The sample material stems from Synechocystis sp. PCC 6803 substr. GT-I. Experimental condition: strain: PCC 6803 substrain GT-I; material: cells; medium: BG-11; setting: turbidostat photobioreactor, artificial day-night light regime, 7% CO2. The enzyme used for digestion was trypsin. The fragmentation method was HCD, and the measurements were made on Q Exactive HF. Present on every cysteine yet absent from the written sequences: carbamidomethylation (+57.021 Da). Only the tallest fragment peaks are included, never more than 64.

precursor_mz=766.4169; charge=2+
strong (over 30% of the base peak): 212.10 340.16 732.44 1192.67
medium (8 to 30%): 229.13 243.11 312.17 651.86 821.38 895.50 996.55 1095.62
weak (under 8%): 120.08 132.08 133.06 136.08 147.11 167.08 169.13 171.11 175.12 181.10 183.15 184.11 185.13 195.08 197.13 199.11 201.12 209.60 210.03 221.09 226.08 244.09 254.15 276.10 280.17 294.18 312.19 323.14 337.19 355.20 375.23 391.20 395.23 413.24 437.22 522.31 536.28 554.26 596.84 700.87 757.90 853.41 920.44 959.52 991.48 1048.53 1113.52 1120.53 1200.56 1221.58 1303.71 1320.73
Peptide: PNQPVTYPIFTVR
Conf.: almost certain
Modifications: none; Calculated mass: 1530.8195 Da; Matched intensity: 73%; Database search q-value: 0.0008; Protein match: Cytochrome b559 subunit beta (psbF, P09191); Taxon: Synechocystis sp.; Peptide ends: one end was not made by the enzyme; Order not shown by the fragments: P1-N2, P8-I9, T11-V12
Fragment matches: 120.08 is Imm-F, 136.08 is Imm-Y, 169.13 is internal PV-CO, 175.12 is y1, 184.11 is a2, 195.08 is b2-NH3, 197.13 is internal PV, 201.12 is internal VT, 212.10 is b2, 243.11 is internal NQ, 312.17 is a3, 323.14 is b3-NH3, 340.16 is b3, 375.23 is y3, 437.22 is b4, 522.31 is y4, 536.28 is b5, 596.84 is y10++, 651.86 is y11-H2O++, 732.44 is y6, 757.90 is parent-NH3++, 895.50 is y7, 996.55 is y8, 1095.62 is y9, 1192.67 is y10, 1303.71 is y11-NH3, 1320.73 is y11